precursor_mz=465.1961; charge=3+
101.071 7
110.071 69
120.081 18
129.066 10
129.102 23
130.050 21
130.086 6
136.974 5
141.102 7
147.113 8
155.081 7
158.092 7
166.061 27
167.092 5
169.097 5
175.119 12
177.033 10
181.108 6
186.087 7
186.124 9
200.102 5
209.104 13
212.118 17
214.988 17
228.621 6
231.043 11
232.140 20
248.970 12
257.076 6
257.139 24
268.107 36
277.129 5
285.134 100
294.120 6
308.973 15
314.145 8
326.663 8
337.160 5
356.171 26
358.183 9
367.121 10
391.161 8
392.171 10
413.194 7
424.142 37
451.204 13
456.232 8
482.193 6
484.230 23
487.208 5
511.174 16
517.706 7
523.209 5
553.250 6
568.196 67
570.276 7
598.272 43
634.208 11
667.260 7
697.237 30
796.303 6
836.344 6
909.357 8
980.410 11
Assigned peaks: 175.119 -> y1 +R, 232.140 -> y2 +G, 697.237 -> y4 +GC(+305.07), 796.303 -> y5 +V, 285.134 -> b2 +FH, 356.171 -> b3 +A, 413.194 -> b4 +G, 484.230 -> b5 +A, 598.272 -> b6 +N, 158.092 -> y1-NH3, 257.139 -> a2, 456.232 -> a5, 570.276 -> a6, 200.102 -> internal AGA, 314.145 -> internal AGAN, 337.160 -> internal HAGA, 110.071 -> immonium H, 120.081 -> immonium F
Sequence: FHAGANVGC(+305.07)GR (very likely, 85%)
Molecular formula: C55H84N20O19S2 | Theoretical neutral mass: 1392.5663 Da | Error: +0.1 ppm | Bond coverage: 8 of 10 | Protein: Large ribosomal subunit protein bL27 (rpmA, P0A7M0) | Protein's organism: Escherichia coli | Measured neutral mass: 1392.566 Da | Order not shown by the fragments: F1-H2, G8-C9

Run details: The biological material was derived from Escherichia coli. Enzyme: trypsin. The instrument was Q Exactive, and the fragmentation method was HCD.